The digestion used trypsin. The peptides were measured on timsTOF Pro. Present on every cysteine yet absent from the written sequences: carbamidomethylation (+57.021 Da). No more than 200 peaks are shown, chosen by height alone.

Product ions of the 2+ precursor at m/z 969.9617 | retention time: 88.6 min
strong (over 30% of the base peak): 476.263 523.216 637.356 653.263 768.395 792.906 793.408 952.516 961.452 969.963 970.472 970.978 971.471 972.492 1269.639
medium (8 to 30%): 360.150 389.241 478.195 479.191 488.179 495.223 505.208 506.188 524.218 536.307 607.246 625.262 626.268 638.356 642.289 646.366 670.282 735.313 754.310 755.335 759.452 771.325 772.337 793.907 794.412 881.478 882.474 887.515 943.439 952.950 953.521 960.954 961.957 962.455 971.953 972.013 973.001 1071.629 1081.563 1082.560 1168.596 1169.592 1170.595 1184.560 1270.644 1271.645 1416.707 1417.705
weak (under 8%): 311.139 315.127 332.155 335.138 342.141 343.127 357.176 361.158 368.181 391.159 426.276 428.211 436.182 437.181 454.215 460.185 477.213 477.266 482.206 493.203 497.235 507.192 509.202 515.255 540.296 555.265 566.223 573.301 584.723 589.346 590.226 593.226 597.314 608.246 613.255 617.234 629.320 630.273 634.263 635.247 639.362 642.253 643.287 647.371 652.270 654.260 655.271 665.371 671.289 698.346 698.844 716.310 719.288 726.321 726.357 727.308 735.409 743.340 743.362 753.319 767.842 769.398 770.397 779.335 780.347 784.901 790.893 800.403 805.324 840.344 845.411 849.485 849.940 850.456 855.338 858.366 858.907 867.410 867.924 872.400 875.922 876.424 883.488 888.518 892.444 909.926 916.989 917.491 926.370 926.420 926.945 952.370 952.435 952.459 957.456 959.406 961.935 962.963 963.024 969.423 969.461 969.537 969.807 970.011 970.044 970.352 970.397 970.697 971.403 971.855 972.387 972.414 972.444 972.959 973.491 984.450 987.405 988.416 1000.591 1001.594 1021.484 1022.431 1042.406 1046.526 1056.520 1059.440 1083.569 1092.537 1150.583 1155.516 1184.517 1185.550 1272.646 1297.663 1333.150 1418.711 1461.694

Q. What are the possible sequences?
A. STGNYFTSEALMTFLEK, probability 0.99

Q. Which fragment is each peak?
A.
389.241  y3
536.307  y4
637.356  y5
768.395  y6
881.478  y7
952.516  y8
1081.563  y9
1168.596  y10
1269.639  y11
1416.707  y12
875.922  y15²⁺
360.150  b4
523.216  b5
670.282  b6
771.325  b7
858.366  b8
987.405  b9
1150.583  y10-H2O
867.410  y15-NH3²⁺
342.141  b4-H2O
343.127  b4-NH3
505.208  b5-H2O
506.188  b5-NH3
652.270  b6-H2O
653.263  b6-NH3
753.319  b7-H2O
754.310  b7-NH3
840.344  b8-H2O
332.155  a4
495.223  a5
642.289  a6
743.340  a7
959.406  a9
960.954  p-H2O²⁺
969.963  p²⁺
311.139  internal YF
335.138  internal GNY
436.182  internal TGNY
482.206  internal GNYF
507.192  b5-NH3 isotope
524.218  b5 isotope
638.356  y5 isotope
639.362  y5 2nd isotope
643.287  a6 isotope
671.289  b6 isotope
769.398  y6 isotope
770.397  y6 2nd isotope
876.424  y15²⁺ isotope
882.474  y7 isotope
953.521  y8 isotope
961.452  p-H2O²⁺ isotope
961.957  p-H2O²⁺ 2nd isotope
962.455  p-H2O²⁺ 3rd isotope
988.416  b9 isotope
1082.560  y9 isotope
1083.569  y9 2nd isotope
1169.592  y10 isotope
1170.595  y10 2nd isotope
1270.644  y11 isotope
1271.645  y11 2nd isotope
1272.646  y11 3rd isotope
1417.705  y12 isotope
1418.711  y12 2nd isotope
Likely interfering peptide: YWEYIYEDSMDLIAK [z=2] - b3 479.191, b4 642.253, b5 755.335, y8 892.444, y9 1021.484